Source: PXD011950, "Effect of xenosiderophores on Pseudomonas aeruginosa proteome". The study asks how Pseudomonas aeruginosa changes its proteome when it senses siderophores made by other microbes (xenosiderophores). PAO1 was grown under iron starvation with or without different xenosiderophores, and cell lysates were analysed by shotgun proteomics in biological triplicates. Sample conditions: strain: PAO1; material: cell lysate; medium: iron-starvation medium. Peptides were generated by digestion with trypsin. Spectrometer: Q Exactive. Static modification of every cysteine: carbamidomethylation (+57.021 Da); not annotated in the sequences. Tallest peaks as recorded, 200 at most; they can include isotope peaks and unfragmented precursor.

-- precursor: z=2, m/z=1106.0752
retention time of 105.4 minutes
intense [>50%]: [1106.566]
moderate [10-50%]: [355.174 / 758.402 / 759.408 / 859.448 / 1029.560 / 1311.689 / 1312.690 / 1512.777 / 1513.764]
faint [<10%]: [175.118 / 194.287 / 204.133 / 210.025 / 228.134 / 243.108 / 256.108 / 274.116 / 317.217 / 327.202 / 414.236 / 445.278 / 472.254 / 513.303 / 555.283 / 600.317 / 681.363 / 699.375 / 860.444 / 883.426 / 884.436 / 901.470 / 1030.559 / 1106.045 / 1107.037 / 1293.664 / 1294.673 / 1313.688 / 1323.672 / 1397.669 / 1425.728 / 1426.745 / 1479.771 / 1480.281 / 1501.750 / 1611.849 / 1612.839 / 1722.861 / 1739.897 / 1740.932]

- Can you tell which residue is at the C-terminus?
  Lysine (K).

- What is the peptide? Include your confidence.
  WSVVQVSNPGQGLTPSEQLGK
Confidence: 0.99

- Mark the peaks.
  204.133 y2, 228.134 int VQ, 243.108 int GQG, 256.108 b2-H2O, 274.116 b2, 317.217 y3, 327.202 int VVQ, 355.174 b3-H2O, 414.236 int SVVQ, 445.278 y4, 472.254 b4, 600.317 b5, 681.363 b6-H2O, 699.375 b6, 758.402 y7, 759.408 y7 isotope, 859.448 y8, 860.444 y8 isotope, 883.426 b8-NH3, 884.436 b8-NH3 isotope, 1029.560 y10, 1030.559 y10 isotope, 1293.664 y13-H2O, 1294.673 y13-NH3, 1311.689 y13, 1312.690 y13 isotope, 1313.688 y13 2nd isotope, 1425.728 y14, 1512.777 y15, 1611.849 y16, 1612.839 y16 isotope, 1722.861 y17-NH3, 1739.897 y17

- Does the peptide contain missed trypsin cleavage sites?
  Zero.

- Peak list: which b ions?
  b2, b4, b5 and b6.

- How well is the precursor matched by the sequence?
  +1.2 ppm, based on a calculated m/z of 1106.0738.